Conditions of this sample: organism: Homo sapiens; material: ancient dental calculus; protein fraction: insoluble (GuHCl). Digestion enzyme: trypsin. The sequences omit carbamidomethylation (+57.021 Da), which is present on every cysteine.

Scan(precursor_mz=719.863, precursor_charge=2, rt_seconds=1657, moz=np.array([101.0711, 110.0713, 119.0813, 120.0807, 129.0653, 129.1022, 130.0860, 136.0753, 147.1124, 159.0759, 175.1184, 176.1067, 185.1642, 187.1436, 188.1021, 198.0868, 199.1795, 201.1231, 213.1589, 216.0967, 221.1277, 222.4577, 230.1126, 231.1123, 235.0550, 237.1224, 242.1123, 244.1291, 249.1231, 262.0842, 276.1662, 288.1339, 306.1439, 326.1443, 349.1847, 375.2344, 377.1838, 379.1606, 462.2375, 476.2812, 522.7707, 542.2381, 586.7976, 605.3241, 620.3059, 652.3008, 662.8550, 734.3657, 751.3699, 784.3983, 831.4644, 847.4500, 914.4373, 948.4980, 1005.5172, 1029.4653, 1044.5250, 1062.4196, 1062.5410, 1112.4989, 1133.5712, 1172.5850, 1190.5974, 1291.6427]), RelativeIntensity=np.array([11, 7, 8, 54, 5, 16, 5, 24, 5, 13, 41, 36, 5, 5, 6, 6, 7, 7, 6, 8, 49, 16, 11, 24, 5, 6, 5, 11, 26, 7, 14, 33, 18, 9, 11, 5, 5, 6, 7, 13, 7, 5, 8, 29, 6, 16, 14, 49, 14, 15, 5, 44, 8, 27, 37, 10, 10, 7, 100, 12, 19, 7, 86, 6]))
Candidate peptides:
1. FTGAGGTLEETVTR	high
Modified residues: none; Calculated monoisotopic mass: 1437.7100 Da; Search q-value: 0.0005
Peak identities: y(10) (1062.5410), y(12) (1190.5974), immonium F (120.0807), y(6) (734.3657), a(2) (221.1277), y(7) (847.4500), y(1) (175.1184), y(9) (1005.5172), b(3)-H2O (288.1339), y(5) (605.3241), y(8) (948.4980), b(2) (249.1231), b(2)-H2O (231.1123), y(11) (1133.5712), b(3) (306.1439), y(2) (276.1662), y(4) (476.2812), internal-TG (159.0759), a(4) (349.1847), internal-TGA (230.1126), internal-GA-CO (101.0711), y(10)-H2O (1044.5250), y(12)-H2O(2+) (586.7976), internal-GGT (216.0967), y(12)-H2O (1172.5850), internal-TV (201.1231), y(10)-H2O(2+) (522.7707), y(13) (1291.6427), internal-GGT-H2O (198.0868), y(3) (375.2344), internal-GA (129.0653), b(4) (377.1838)